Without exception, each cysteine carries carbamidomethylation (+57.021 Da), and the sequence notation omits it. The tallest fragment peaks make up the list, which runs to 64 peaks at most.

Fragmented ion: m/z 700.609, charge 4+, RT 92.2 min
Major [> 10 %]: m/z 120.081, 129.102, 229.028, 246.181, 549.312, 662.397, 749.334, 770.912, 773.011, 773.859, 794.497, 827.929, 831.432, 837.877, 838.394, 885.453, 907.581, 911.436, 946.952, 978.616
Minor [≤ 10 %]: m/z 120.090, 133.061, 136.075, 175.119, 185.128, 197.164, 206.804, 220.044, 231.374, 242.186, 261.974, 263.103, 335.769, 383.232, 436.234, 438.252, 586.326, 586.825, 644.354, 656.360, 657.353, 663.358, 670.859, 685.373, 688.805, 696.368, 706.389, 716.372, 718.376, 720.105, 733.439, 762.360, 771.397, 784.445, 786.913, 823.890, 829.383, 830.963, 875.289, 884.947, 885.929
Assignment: KLADIDKDGMLDDDEFALANHLIKV
Assignment confidence: 90%
Modified residues: none | Formula: C123H199N31O41S | Calculated mass: 2798.4160 Da | Protein's organism: Homo sapiens | Precursor neutral mass: 2798.407 Da | Residues whose order the peaks leave open: K1-L2, A3-D6, D8-D13, D14-E15, A19-I23, K24-V25
Marked peaks:
mz,ion
246.181,y2
794.497,y7
907.581,y8
978.616,y9
685.373,y12(2+)
242.186,b2
656.360,b6
784.445,b7
837.877,b15(2+)
829.383,b15-NH3(2+)
696.368,prec-NH3(4+)
120.081,immonium F

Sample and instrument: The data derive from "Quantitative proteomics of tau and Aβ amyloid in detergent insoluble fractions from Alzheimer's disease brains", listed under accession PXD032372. Sample origin: Homo sapiens. Sample conditions: material: frontal cortex; clinical group: Alzheimer's disease. Proteolysis was carried out with Lys-N. Instrument: Orbitrap Eclipse (fragmentation by HCD).